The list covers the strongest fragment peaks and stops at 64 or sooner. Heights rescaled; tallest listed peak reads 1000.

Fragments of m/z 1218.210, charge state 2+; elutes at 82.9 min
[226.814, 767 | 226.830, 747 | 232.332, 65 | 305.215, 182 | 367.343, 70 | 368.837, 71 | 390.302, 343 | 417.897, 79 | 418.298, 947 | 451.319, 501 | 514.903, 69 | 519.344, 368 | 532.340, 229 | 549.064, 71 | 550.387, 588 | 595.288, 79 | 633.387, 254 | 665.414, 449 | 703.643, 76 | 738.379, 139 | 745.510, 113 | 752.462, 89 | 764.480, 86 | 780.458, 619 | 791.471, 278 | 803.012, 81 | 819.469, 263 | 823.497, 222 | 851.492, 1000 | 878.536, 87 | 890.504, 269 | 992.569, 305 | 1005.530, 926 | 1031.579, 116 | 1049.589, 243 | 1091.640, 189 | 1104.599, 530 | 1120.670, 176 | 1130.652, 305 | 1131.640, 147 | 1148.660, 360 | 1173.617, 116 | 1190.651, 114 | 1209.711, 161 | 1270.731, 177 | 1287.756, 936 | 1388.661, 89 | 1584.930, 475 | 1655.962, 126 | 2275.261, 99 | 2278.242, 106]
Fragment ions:
  305.22 intact tag
  390.30 a1
  418.30 b1
  451.32 y1
  519.34 b2
  550.39 y2
  665.41 y3
  752.46 a4
  764.48 y4
  780.46 b4
  823.50 a5
  851.49 b5
  992.57 y6
  1031.58 b7-18
  1049.59 b7
  1091.64 y7
  1120.67 a8
  1130.65 b8-18
  1131.64 b8-17
  1148.66 b8
  1270.73 y9-17
  1287.76 y9
  1584.93 y12
  1655.96 y13
Potential peptides:
1. [+304.2071]-ITFNAPTVPVVNNVDVK[+304.2071] - 98%
Modifications: a TMTpro tag on the N-terminus and a TMTpro tag on K17
Theoretical neutral mass: 2434.4081 Da
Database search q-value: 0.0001
Order not fixed by the main ion series: F3-N4, P6-T7, P9-V10

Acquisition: The proteins underwent trypsin digestion. For these measurements the instrument was Orbitrap Fusion Lumos.